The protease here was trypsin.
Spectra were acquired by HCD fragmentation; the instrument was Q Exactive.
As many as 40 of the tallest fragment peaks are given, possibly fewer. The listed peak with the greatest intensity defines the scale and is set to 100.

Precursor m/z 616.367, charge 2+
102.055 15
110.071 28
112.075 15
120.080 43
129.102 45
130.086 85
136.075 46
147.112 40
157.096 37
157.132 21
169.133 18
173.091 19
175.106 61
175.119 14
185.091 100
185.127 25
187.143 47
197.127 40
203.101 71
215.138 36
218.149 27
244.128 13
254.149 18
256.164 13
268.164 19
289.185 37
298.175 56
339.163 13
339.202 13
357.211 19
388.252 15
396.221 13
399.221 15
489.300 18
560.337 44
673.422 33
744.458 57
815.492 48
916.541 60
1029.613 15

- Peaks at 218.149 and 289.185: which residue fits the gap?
  The gap is 71.036, which matches alanine (A), residue mass 71.037.

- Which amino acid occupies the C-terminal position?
  It is lysine (K).

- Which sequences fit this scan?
  1. TTLTAAIATVAAK (confidence 99%)

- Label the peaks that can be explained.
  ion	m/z
y_1-H2O	129.102
y_1-NH3	130.086
y_1	147.112
int AI-CO	157.132
int TA	173.091
a_2	175.106
b_2-H2O	185.091
int AI	185.127
int TL-CO	187.143
int TL-H2O	197.127
b_2	203.101
int TL	215.138
y_2	218.149
int TAA	244.128
int AAI	256.164
y_3	289.185
b_3-H2O	298.175
int LTAA	357.211
y_4	388.252
b_4-H2O	399.221
y_5	489.300
y_6	560.337
y_7	673.422
y_8	744.458
y_9	815.492
y_10	916.541